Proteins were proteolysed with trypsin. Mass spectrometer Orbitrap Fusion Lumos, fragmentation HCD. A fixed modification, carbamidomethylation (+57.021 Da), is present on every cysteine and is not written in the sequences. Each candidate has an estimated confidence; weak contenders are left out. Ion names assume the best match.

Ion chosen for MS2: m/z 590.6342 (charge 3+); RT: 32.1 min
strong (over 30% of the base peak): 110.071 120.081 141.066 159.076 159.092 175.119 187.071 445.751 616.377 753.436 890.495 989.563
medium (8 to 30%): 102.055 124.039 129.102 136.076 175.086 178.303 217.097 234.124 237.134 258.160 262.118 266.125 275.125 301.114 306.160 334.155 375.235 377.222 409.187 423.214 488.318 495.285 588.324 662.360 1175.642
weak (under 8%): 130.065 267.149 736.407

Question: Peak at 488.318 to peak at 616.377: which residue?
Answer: It works out to 128.059, which fits glutamine (Q) (residue mass 128.059).

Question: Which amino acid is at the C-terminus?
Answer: Arginine (R).

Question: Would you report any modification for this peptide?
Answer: The answer is no.

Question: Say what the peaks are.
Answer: 753.436 -> y6 | 890.495 -> y7 | 110.071 -> Imm-H | 120.081 -> Imm-F | 616.377 -> y5 | 159.076 -> a2 | 445.751 -> y7++ | 175.119 -> y1 | 159.092 -> Imm-W | 187.071 -> b2 | 989.563 -> y8 | 377.222 -> y6++ | 234.124 -> int. NF-CO | 488.318 -> y4 | 334.155 -> int. FW | 275.125 -> int. HH | 409.187 -> int. NFF | 102.055 -> Imm-E | 301.114 -> b3 | 262.118 -> int. NF | 1175.642 -> y9 | 375.235 -> y3 | 237.134 -> int. VH | 423.214 -> int. WVH | 266.125 -> int. HQ | 588.324 -> y9++ | 306.160 -> int. FW-CO | 495.285 -> y8++ | 736.407 -> y6-NH3

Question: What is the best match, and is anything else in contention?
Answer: GENFFWVHHQLTVR
Est. probability: 99%
Lower-ranked matches: -

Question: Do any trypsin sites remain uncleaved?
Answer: No missed sites.